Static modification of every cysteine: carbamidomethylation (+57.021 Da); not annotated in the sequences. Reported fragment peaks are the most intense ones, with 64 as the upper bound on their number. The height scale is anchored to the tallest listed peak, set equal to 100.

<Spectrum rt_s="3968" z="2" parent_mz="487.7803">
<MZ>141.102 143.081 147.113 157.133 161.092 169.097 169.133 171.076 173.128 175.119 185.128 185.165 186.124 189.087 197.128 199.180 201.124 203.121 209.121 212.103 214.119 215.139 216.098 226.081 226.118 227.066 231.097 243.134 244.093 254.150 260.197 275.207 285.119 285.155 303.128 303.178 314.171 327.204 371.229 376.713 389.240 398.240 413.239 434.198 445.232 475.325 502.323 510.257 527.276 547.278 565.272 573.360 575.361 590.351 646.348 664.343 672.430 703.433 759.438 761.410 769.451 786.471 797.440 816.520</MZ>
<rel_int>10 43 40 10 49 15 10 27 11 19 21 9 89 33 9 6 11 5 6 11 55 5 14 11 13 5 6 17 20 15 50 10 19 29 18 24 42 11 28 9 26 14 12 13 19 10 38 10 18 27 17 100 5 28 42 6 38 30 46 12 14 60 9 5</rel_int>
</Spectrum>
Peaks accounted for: {"y1 +K": 147.113, "y2 +I": 260.197, "y3 +E": 389.240, "y4 +I": 502.323, "y5 +A": 573.360, "y6 +V": 672.430, "y7 +N": 786.471, "b2 +ST": 189.087, "b3 +N": 303.128, "y3-H2O": 371.229, "y7-NH3": 769.451, "b2-H2O": 171.076, "b3-H2O": 285.119, "a2": 161.092, "internal NVA": 285.155, "internal AIE": 314.171, "internal NVAI": 398.240, "internal VAIE": 413.239}
Putative peptide: STNVAIEIK, probability 99%
Mods: none
Elemental formula: C42H75N11O15
Monoisotopic mass: 973.5444 Da
Precursor mass error: +1.7 ppm
Explained intensity: 44%
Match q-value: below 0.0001
Observed mass: 973.546 Da

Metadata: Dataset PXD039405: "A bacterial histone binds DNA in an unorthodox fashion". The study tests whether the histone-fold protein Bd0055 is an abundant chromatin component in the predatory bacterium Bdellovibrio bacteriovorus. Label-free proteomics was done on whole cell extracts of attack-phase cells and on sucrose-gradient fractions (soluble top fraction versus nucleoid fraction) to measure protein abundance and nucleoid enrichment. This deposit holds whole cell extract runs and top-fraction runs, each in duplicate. Experimental condition: organism: Bdellovibrio bacteriovorus; material: cells; extract: whole cell extract; method: Q Exactive, HCD, 120 min gradient. The digestion used trypsin. Fragmentation = HCD.